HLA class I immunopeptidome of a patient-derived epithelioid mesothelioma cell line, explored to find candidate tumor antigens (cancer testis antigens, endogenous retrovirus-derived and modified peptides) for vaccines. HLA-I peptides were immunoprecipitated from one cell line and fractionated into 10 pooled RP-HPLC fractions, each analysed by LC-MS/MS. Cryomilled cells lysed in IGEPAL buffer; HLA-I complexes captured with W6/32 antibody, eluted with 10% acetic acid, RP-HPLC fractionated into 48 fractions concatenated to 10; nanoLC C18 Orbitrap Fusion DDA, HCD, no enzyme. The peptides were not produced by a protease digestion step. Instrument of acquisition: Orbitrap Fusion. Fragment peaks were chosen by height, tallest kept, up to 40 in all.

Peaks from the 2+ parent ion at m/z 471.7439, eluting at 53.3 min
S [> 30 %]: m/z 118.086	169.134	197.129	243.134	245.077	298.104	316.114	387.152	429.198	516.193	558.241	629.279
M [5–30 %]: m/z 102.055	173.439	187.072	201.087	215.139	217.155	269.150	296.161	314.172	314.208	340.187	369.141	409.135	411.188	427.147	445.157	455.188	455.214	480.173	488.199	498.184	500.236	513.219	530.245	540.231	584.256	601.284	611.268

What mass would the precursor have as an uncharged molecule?
The expression (m/z − 1.00728) × 2 evaluates to 941.473 Da.

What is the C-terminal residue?
V, that is, valine.

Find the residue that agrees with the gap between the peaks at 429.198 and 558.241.
With a residue mass of 129.043, glutamate (E) matches the gap of 129.043.

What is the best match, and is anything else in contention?
IEADEAPVV - 99%

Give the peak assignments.
118.086: y(1)
217.155: y(2)
314.208: y(3)
243.134: b(2)
314.172: b(3)
429.198: b(4)
558.241: b(5)
629.279: b(6)
296.161: b(3)-H2O
411.188: b(4)-H2O
540.231: b(5)-H2O
611.268: b(6)-H2O
215.139: a(2)
530.245: a(5)
601.284: a(6)
298.104: int(EAD-H2O)
316.114: int(EAD)
387.152: int(ADEA)
445.157: int(EADE)
102.055: imm E

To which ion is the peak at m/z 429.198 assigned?
The ion observed at m/z 429.198 is b(4). It represents the first 4 residues (IEAD), charge 1+.